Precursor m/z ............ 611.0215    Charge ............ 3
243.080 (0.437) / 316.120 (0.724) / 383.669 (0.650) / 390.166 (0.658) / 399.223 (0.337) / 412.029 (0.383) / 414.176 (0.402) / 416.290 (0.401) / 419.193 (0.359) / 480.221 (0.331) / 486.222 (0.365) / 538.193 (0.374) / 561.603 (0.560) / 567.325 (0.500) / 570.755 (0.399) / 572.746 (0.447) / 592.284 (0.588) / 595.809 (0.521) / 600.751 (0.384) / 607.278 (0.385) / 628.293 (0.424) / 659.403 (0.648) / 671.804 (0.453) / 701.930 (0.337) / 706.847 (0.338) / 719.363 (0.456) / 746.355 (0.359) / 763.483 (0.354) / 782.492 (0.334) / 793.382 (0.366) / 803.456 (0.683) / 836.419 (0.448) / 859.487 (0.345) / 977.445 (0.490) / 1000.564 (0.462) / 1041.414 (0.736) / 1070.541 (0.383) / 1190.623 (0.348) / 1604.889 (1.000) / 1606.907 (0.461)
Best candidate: LLSDFNKLELIELVGK (confidence 90%)
PTMs: none; Calculated monoisotopic mass: 1830.0503 Da; Intensity explained: 11%
Explained peaks: y4 at 416.290, y12^2+ at 701.930, y14 at 1604.889, y15^2+ at 859.487

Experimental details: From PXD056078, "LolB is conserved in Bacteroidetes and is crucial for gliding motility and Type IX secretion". Sample source (organism): Flavobacterium johnsoniae. Membranes pelleted by ultracentrifugation, inner membrane solubilized with N-lauroylsarcosine; FASP trypsin digestion; nanoElute2 60 min gradient, C18 25 cm column; timsTOF Pro PASEF; PEAKS label-free quantification. Peptides were produced with trypsin as the protease. Acquisition was done on timsTOF Pro.